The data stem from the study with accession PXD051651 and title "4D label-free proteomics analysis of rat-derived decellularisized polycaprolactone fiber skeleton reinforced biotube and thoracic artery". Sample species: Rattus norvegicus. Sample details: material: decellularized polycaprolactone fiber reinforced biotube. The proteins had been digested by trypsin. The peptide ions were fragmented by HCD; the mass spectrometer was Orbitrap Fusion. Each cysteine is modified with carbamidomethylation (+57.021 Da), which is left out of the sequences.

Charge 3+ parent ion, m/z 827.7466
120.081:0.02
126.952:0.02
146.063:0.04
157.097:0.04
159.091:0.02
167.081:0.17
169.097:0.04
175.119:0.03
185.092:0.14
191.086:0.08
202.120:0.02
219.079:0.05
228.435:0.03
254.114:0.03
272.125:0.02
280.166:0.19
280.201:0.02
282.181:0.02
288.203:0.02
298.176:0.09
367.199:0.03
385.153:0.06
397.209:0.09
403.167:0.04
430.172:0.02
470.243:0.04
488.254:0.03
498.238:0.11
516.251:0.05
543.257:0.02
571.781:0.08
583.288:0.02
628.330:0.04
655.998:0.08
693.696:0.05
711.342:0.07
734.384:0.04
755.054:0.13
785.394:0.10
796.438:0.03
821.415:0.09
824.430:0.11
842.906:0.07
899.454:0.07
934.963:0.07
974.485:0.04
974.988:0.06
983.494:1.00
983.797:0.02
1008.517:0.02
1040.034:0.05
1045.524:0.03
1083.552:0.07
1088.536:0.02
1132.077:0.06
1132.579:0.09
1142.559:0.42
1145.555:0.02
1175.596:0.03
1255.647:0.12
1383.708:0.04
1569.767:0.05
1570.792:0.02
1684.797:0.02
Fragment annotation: 175.119 y1 +R, 288.203 y2 +L, 734.384 y6, 821.415 y7 +S, 1045.524 y9 +SH, 1142.559 y10 +P, 571.781 y10^2+, 1255.647 y11 +L, 628.330 y11^2+, 1383.708 y12 +Q, 1569.767 y13 +W, 785.394 y13^2+, 1684.797 y14 +D, 842.906 y14^2+, 899.454 y15^2+ +L, 934.963 y16^2+ +A, 983.494 y17^2+ +P, 1040.034 y18^2+ +L, 1083.552 y19^2+ +S, 1132.077 y20^2+ +P, 755.054 y20^3+, 1175.596 y21^2+ +S, 219.079 b2 +MS, 403.167 b4 +PS, 516.251 b5 +L, 974.485 y17-H2O^2+, 974.988 y17-NH3^2+, 385.153 b4-H2O, 498.238 b5-H2O, 1145.555 b21-NH3^2+, 191.086 a2, 488.254 a5, 157.097 SP-CO internal, 167.081 SP-H2O internal, 169.097 PA internal, 185.092 SP internal, 254.114 SPS-H2O internal, 272.125 SPS internal, 280.166 PSL-H2O internal, 282.181 LPA internal, 298.176 PSL internal, 397.209 PALD internal, 430.172 DWQ internal, 543.257 LDWQ internal, 583.288 PALDW internal, 711.342 PALDWQ internal, 159.091 immonium W, 1132.579 y20^2+ isotope
Proposed peptide: MSPSLPALDWQLPSHSGPYELR
Estimated confidence: very high
Modified residues: none
Formula: C112H169N29O33S
Calculated monoisotopic mass: 2480.2158 Da
Matched intensity: 88%
Cleavages seen: 17 of 21
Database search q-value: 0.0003
Precursor neutral mass: 2480.218 Da